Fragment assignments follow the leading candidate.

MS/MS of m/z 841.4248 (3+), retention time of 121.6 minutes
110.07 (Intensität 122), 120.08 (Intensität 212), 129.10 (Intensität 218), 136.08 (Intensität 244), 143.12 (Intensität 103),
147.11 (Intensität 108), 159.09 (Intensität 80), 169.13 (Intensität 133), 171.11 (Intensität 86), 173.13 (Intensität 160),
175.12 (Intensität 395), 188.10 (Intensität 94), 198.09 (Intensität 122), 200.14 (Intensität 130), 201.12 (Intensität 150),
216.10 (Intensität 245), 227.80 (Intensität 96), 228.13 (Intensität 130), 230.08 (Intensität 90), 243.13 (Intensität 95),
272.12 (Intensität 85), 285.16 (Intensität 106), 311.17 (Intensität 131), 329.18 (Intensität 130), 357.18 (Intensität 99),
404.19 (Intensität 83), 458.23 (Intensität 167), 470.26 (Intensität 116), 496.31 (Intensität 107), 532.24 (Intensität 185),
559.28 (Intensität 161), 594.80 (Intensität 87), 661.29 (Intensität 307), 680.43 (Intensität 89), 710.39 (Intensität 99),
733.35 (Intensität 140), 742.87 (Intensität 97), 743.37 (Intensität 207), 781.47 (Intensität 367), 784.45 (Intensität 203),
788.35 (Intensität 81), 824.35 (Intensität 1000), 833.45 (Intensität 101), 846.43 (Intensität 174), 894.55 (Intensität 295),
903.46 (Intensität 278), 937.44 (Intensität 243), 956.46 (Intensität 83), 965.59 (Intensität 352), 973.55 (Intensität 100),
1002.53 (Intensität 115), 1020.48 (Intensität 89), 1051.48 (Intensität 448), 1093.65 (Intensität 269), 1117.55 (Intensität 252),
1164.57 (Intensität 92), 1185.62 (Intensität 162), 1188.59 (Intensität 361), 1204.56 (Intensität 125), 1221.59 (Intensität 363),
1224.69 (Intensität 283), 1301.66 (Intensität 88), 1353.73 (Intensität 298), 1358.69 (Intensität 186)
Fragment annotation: 175.12: y(1) | 404.19: y(3) | 661.29: y(5) | 824.35: y(6) | 937.44: y(7) | 1051.48: y(8) | 1164.57: y(9) | 1221.59: y(10) | 733.35: b(6) | 846.43: b(7) | 903.46: b(8) | 1002.53: b(9) | 1117.55: b(10) | 559.28: b(10)++ | 1188.59: b(11) | 594.80: b(11)++ | 1358.69: b(13) | 1204.56: y(10)-NH3 | 143.12: internal-LG-CO | 171.11: internal-LG | 200.14: internal-LN-CO | 228.13: internal-LN | 230.08: internal-ND | 243.13: internal-EL | 272.12: internal-GVD | 285.16: internal-GLN | 357.18: internal-DALG | 136.08: imm. Y | 159.09: imm. W
What it could be: {"KGSELW[Dioxidation]LGVDALGLNIYEQNDR": "strong"}
PTMs: dioxidation on W6; Elemental formula: C110H172N30O38; Calculated monoisotopic mass: 2521.2449 Da; Cleavages seen: 14 of 21; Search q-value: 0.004; Taxon: Mus musculus; Precursor neutral mass: 2521.253 Da; Stretches of unproven order: K1-W6, E18-Q19, N20-D21

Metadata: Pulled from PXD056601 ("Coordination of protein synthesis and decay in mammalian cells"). This sample is of Mus musculus origin. Digestion of the proteins employed trypsin. Precursors were fragmented using HCD; instrument: Orbitrap Exploris 480.